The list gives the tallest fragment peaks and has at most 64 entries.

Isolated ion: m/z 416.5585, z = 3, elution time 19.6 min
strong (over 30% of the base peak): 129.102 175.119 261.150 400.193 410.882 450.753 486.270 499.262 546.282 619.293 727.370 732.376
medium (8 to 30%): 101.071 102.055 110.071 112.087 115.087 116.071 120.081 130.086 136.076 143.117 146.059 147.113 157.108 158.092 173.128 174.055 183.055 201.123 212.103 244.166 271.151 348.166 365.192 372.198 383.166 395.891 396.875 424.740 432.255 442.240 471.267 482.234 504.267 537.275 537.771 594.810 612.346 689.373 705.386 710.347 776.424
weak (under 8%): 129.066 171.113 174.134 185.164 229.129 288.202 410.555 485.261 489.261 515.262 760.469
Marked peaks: 175.119 y1+ +R | 365.192 y2+ +W[Trp->Kynurenin] | 261.150 y3++ +R | 424.740 y6++ +VLD | 489.261 y7++ +E | 546.282 y8++ +N | 271.151 b2+ +RN | 400.193 b3+ +E | 499.262 b4+ +V | 612.346 b5+ +L | 727.370 b6+ +D | 442.240 b7++ +R | 537.275 b8++ +W[Trp->Kynurenin] | 157.108 y1-H2O+ | 158.092 y1-NH3+ | 348.166 y2-NH3+ | 504.267 y3-NH3+ | 619.293 y4-NH3+ | 732.376 y5-NH3+ | 537.771 y8-NH3++ | 383.166 b3-NH3+ | 482.234 b4-NH3+ | 710.347 b6-NH3+ | 372.198 a3+ | 471.267 a4+ | 410.555 precursor-H2O+++ | 410.882 precursor-NH3+++ | 102.055 imm E | 112.087 imm R-NH3
Proposed peptide: RNEVLDRW[Trp->Kynurenin]R (0.90)
PTMs: oxidation to kynurenine on W8
Chemical formula: C52H86N20O16
Theoretical neutral mass: 1246.6531 Da
Precursor mass error: +0.5 ppm
Explained intensity: 63%
Protein match: Spectrin alpha chain, non-erythrocytic 1 (SPTAN1, Q13813)
Species: Homo sapiens
Neutral mass: 1246.654 Da

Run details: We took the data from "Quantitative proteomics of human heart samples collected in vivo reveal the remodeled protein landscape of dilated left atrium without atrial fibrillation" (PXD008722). Sample species: Homo sapiens. Conditions of this sample: material: right atrium biopsy; clinical group: mitral valve regurgitation; fraction: 2. The protein sample was treated with trypsin for digestion. Instrument: Q Exactive; fragmentation: HCD.